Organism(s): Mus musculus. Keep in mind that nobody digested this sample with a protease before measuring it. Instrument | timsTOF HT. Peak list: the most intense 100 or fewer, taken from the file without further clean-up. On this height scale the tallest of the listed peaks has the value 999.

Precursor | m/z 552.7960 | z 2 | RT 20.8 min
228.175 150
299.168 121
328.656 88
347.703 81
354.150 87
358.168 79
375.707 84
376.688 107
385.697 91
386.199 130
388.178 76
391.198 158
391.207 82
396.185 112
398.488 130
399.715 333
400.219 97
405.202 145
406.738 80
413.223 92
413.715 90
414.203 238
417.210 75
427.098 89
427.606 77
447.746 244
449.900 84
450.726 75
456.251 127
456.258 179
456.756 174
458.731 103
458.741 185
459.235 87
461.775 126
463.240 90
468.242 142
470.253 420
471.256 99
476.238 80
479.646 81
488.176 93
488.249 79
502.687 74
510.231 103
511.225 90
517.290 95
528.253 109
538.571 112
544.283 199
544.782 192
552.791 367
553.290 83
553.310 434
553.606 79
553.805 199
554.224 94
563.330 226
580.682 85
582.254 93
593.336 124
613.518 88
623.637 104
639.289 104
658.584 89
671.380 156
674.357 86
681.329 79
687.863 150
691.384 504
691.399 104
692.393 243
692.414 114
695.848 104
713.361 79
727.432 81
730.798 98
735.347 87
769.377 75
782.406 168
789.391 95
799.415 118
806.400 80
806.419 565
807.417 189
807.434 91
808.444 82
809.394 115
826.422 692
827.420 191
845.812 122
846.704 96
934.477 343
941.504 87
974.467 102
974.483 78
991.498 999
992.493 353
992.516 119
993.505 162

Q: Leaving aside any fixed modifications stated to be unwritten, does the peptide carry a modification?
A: Modifications to report: none.

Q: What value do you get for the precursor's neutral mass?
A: By the relation M = (m/z − 1.00728) × 2, M is 1103.577 Da.

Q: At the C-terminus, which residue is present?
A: Phenylalanine, i.e. F.

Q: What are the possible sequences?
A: IGQDQRQLF, very high

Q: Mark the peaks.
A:
- 991.498: y8
- 826.422: b7
- 806.419: y6
- 691.384: y5
- 470.253: b8 2+
- 552.791: p 2+
- 992.493: y8 isotope
- 934.477: y7
- 692.393: y5 isotope
- 414.203: b4
- 563.330: y4
- 544.283: p-NH3 2+
- 544.782: p-NH3 2+ isotope
- 827.420: b7 isotope
- 807.417: y6 isotope
- 993.505: y8 2nd isotope
- 405.202: b7-NH3 2+
- 299.168: b3
- 809.394: b7-NH3
- 396.185: b4-H2O
- 528.253: int QDQR
- 458.731: y7-H2O 2+
- 974.467: y8-NH3
- 789.391: y6-NH3
- 413.223: int QRQ
- 413.715: b7 2+
- 459.235: y7-H2O 2+ isotope
- 674.357: y5-NH3
- 553.290: p 2+ isotope
- 681.329: b6-NH3

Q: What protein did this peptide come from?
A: APOBEC1 complementation factor (A1cf, Q5YD48), residues 471 to 479.